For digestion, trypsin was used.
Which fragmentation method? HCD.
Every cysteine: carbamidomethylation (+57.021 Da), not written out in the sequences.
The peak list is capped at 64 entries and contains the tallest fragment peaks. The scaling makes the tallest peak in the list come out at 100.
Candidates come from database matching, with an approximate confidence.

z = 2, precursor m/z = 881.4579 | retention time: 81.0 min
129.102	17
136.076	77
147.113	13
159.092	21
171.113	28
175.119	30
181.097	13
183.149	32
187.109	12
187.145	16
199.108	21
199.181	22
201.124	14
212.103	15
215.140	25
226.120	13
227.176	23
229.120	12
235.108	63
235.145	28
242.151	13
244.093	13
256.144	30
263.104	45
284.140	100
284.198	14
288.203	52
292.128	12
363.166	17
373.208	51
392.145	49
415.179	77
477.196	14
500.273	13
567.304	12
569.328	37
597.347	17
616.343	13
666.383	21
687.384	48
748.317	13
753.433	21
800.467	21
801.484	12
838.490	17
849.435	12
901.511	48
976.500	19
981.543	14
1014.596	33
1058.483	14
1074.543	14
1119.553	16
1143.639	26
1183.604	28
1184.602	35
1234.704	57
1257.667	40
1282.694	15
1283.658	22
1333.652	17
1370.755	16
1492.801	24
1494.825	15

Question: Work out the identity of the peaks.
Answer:
y1 +R: 175.119
y2 +L: 288.203
y5 +VND: 616.343
y6 +A: 687.384
y7 +I: 800.467
y8 +T: 901.511
y9 +L: 1014.596
y10 +E: 1143.639
y12 +IN: 1370.755
b2 +DF: 263.104
b3 +E: 392.145
b6 +INE: 748.317
a2: 235.108
internal-IAV: 284.198

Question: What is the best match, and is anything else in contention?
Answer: DFEINELTIAVNDLR (0.99)

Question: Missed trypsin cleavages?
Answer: No.

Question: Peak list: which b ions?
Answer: b2, b3 and b6.